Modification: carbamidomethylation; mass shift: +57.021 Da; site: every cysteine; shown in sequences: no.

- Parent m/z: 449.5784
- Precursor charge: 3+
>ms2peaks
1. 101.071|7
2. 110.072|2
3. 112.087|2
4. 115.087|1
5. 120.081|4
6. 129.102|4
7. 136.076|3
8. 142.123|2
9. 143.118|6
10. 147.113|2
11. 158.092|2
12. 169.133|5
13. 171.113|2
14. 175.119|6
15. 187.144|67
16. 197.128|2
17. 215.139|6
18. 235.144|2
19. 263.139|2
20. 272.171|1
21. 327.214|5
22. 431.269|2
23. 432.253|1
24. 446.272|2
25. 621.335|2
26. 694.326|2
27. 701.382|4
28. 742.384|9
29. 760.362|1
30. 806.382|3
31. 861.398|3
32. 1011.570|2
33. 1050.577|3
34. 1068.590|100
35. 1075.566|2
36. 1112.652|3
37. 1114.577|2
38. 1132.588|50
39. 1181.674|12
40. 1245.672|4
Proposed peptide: TLGLRPGATASM[Oxidation]R (90%)
Formula: C55H99N19O18S
Bonds covered: 5 of 12
Neutral mass: 1345.713 Da
Residues the ladder does not order: L4-R5, P6-M12
Matched peaks: 175.119 -> y_1 +R, 806.382 -> y_8, 1075.566 -> y_10 +LR, 1132.588 -> y_11 +G, 1245.672 -> y_12 +L, 215.139 -> b_2 +TL, 158.092 -> y_1-NH3, 742.384 -> y_8-CH4SO, 1011.570 -> y_10-CH4SO, 1068.590 -> y_11-CH4SO, 1114.577 -> y_11-H2O, 1181.674 -> y_12-CH4SO, 197.128 -> b_2-H2O, 187.144 -> a_2, 143.118 -> internal LG-CO, 171.113 -> internal LG, 327.214 -> internal GLR, 112.087 -> imm R-NH3

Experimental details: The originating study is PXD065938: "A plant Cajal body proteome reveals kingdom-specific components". Sample from Nicotiana benthamiana. Recorded for this sample: material: leaf; extract: streptavidin-enriched biotinylated proteins; treatment: biotin labelling; method: Q Exactive HF, top7; pooled peak list. Peptides were produced with trypsin as the protease. Multiply charged fragments may be listed at their singly charged m/z, since the data were charge-deconvoluted.